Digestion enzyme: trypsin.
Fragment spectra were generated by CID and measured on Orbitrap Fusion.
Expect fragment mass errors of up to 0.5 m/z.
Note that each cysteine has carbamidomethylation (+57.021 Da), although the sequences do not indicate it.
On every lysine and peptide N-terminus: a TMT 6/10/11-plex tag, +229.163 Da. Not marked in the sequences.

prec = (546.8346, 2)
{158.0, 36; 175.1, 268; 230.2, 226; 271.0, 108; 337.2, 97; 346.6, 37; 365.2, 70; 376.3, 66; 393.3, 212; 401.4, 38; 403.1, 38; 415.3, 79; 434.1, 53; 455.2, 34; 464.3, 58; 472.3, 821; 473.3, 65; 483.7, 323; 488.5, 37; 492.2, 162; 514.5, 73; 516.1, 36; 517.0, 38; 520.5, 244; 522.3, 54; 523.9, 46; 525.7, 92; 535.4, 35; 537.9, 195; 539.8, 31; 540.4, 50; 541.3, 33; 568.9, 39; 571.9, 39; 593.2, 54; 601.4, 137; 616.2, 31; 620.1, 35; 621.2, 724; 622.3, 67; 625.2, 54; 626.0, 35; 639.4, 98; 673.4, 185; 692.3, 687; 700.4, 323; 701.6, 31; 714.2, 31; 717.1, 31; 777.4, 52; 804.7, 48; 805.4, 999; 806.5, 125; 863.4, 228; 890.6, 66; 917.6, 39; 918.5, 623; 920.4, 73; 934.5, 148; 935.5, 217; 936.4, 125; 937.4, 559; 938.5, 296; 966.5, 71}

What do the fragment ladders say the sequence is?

Precursor at m/z 546.8346 and 2+, hence neutral mass 1091.655 Da.

Beginning at water plus a proton (19.018), read the y ions from the C-terminus:
y1 175.1: +156.1 = R
y3 401.4: +226.3 = a gap that may be E + P, or L/I + L/I (this step gives no order)
y4 472.3: +70.9 = A
y5 601.4: +129.1 = E
y6 700.4: +99.0 = V
Going from the last y ion to the whole peptide (MH+): 392.3 = Y with the terminal +229.16

b series (read from the N-terminus; start 1.007, a proton):
b1 393.3: +392.3 = Y with the terminal +229.16
b2 492.2: +98.9 = V
b3 621.2: +129.0 = E
b4 692.3: +71.1 = A
b5 805.4: +113.1 = L/I
b6 918.5: +113.1 = L/I
The last b ion falls 156.2 short of MH+ minus water, which corresponds to R

YVEAILR, calculated mass 1091.654 Da, is the peptide that was matched. Caveat: nothing in these steps tells L from I.

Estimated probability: 99%
Fragment ions: y1 at 175.1, y3 at 401.4, y4 at 472.3, y5 at 601.4, y6 at 700.4, b1 at 393.3, b2 at 492.2, b3 at 621.2, b4 at 692.3, b5 at 805.4, b6 at 918.5, y1-NH3 at 158.0, y2-NH3 at 271.0, y4-NH3 at 455.2, a1 at 365.2, a2 at 464.3, a5 at 777.4, a6 at 890.6, precursor-H2O^2+ at 537.9, y4 13C at 473.3, b3 13C at 622.3, b5 13C at 806.5